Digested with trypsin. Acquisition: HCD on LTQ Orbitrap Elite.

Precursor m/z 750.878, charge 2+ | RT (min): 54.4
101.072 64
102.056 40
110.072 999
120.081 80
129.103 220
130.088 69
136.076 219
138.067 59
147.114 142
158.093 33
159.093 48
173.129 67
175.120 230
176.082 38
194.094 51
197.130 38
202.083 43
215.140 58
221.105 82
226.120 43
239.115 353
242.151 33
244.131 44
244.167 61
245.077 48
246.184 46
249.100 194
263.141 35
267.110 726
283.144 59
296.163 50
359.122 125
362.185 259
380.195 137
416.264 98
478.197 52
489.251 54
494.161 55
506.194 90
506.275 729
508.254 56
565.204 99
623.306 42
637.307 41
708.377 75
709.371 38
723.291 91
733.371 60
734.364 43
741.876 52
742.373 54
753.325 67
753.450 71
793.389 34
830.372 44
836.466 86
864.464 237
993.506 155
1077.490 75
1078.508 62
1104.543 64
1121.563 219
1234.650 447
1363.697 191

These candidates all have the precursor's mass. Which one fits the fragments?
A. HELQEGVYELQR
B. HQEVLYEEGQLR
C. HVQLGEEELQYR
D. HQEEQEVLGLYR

HELQEGVYELQR (A).

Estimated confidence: almost certain, 99%
Peak assignments: 101.072 [imm(Q)] | 102.056 [imm(E)] | 110.072 [imm(H)] | 136.076 [imm(Y)] | 158.093 [y1-NH3] | 175.120 [y1] | 239.115 [a2] | 242.151 [internal-LQ] | 249.100 [b2-H2O] | 263.141 [internal-VY] | 267.110 [b2] | 362.185 [b3-H2O] | 380.195 [b3] | 416.264 [y3] | 508.254 [b4] | 708.377 [y5] | 741.876 [precursor-H2O 2+] | 742.373 [precursor-NH3 2+] | 793.389 [b7] | 864.464 [y7] | 993.506 [y8] | 1104.543 [y9-NH3] | 1121.563 [y9] | 1234.650 [y10] | 1363.697 [y11]